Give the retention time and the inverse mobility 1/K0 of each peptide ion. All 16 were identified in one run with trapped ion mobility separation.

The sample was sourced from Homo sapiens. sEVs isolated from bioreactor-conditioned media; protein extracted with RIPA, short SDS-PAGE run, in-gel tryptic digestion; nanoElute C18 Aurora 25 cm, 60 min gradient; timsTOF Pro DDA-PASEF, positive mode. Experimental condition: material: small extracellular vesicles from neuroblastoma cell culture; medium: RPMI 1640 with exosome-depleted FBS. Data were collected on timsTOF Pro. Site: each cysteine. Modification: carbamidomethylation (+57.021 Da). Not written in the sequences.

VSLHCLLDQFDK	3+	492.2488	39.8	0.775
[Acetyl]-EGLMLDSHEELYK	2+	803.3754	29.9	1.067
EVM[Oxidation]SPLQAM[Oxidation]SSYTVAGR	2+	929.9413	26.9	1.109
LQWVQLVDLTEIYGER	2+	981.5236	57.2	1.159
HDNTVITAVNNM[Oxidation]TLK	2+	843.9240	22.0	1.081
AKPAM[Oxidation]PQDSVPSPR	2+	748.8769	12.0	0.989
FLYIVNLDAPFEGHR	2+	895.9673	46.7	1.153
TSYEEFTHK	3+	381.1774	13.2	0.705
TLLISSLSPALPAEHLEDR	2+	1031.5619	43.4	1.244
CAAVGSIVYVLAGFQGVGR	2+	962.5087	56.2	1.248
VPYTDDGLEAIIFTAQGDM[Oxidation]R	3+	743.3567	49.5	1.010
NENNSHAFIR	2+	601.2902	10.5	0.913
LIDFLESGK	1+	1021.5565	35.6	1.232
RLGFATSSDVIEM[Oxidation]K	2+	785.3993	24.0	1.077
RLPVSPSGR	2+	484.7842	11.2	0.816
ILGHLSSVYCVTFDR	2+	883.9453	35.4	1.104